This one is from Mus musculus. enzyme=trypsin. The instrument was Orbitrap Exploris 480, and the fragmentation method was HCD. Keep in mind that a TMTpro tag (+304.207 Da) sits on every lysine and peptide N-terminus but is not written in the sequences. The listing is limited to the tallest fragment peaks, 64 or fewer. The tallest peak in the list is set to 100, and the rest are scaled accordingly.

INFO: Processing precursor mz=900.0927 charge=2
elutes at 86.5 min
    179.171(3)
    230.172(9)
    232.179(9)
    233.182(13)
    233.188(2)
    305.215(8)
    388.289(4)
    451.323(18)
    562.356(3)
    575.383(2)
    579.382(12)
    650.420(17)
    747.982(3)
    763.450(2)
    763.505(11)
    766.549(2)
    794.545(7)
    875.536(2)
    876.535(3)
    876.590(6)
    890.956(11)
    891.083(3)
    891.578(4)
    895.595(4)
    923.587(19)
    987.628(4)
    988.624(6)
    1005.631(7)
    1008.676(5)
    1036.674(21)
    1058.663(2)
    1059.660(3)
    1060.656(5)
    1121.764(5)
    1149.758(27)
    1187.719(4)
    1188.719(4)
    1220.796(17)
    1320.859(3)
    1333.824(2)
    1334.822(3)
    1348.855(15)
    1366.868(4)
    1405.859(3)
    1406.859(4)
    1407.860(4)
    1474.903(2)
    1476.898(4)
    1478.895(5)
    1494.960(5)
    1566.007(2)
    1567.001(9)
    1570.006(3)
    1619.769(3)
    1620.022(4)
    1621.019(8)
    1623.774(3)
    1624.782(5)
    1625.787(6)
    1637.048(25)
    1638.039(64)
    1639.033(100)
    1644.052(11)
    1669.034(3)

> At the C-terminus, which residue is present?
K, that is, lysine.

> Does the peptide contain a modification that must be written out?
Negative.

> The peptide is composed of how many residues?
It contains 8 residues.

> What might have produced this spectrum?
GKELLAQK
Posterior probability: 99%
Lower-ranked matches: nothing close

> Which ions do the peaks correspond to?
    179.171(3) ?
    230.172(9) ?
    232.179(9) ?
    233.182(13) ?
    233.188(2) ?
    305.215(8) intact tag
    388.289(4) ?
    451.323(18) y1+
    562.356(3) y2-NH3+
    575.383(2) b5++
    579.382(12) y2+
    650.420(17) y3+
    747.982(3) ?
    763.450(2) ?
    763.505(11) y4+
    766.549(2) a2+
    794.545(7) b2+
    875.536(2) ?
    876.535(3) ?
    876.590(6) y5+
    890.956(11) ?
    891.083(3) parent-H2O++
    891.578(4) parent-NH3++
    895.595(4) a3+
    923.587(19) b3+
    987.628(4) y6-H2O+
    988.624(6) ?
    1005.631(7) y6+
    1008.676(5) a4+
    1036.674(21) b4+
    1058.663(2) ?
    1059.660(3) ?
    1060.656(5) ?
    1121.764(5) a5+
    1149.758(27) b5+
    1187.719(4) ?
    1188.719(4) ?
    1220.796(17) b6+
    1320.859(3) a7+
    1333.824(2) ?
    1334.822(3) ?
    1348.855(15) b7+
    1366.868(4) ?
    1405.859(3) ?
    1406.859(4) ?
    1407.860(4) ?
    1474.903(2) ?
    1476.898(4) ?
    1478.895(5) ?
    1494.960(5) ?
    1566.007(2) ?
    1567.001(9) ?
    1570.006(3) ?
    1619.769(3) ?
    1620.022(4) ?
    1621.019(8) ?
    1623.774(3) ?
    1624.782(5) ?
    1625.787(6) ?
    1637.048(25) ?
    1638.039(64) ?
    1639.033(100) ?
    1644.052(11) ?
    1669.034(3) ?

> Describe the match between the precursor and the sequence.
Error in ppm: +11.7 (calculated m/z 900.0822).

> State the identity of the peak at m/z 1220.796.
Peak at m/z 1220.796, assigned b6+: the first 6 residues (GKELLA), charge 1+.

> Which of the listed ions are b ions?
b2, b3, b4, b5, b6 and b7.